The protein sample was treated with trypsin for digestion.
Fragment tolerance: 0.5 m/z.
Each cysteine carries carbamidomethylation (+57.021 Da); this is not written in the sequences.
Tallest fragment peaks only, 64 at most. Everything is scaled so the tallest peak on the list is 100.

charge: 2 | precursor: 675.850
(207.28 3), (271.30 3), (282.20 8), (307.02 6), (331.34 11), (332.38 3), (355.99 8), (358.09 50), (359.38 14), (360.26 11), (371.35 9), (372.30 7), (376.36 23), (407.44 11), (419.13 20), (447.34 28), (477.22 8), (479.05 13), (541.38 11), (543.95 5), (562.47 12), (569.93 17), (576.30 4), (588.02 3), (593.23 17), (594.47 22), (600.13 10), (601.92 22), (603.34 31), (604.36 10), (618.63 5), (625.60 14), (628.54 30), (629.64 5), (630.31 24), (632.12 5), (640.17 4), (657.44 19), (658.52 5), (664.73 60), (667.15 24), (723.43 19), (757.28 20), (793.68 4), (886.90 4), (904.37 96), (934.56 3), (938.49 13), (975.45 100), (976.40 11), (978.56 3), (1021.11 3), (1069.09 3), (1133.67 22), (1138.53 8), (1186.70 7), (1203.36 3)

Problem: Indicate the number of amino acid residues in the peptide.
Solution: Its length is 12 residues.

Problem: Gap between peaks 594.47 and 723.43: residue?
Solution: Delta = 128.96; match: glutamate (E) (residue mass 129.04).

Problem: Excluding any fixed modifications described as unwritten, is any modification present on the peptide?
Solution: No modification to report.

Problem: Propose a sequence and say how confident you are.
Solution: DPYAFESPILAK
Estimated confidence: confident
Next best: none

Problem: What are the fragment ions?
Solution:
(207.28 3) none, (271.30 3) none, (282.20 8) none, (307.02 6) none, (331.34 11) y3, (332.38 3) none, (355.99 8) none, (358.09 50) b3-H2O, (359.38 14) none, (360.26 11) none, (371.35 9) none, (372.30 7) none, (376.36 23) b3, (407.44 11) none, (419.13 20) none, (447.34 28) b4, (477.22 8) none, (479.05 13) none, (541.38 11) y5, (543.95 5) none, (562.47 12) none, (569.93 17) y10^2+, (576.30 4) b5-H2O, (588.02 3) none, (593.23 17) none, (594.47 22) b5, (600.13 10) none, (601.92 22) none, (603.34 31) none, (604.36 10) none, (618.63 5) y11^2+, (625.60 14) none, (628.54 30) y6, (629.64 5) y6 isotope, (630.31 24) none, (632.12 5) none, (640.17 4) none, (657.44 19) none, (658.52 5) none, (664.73 60) none, (667.15 24) parent-H2O^2+, (723.43 19) b6, (757.28 20) none, (793.68 4) none, (886.90 4) none, (904.37 96) y8, (934.56 3) none, (938.49 13) none, (975.45 100) y9, (976.40 11) y9 isotope, (978.56 3) none, (1021.11 3) none, (1069.09 3) none, (1133.67 22) b10, (1138.53 8) none, (1186.70 7) b11-H2O, (1203.36 3) none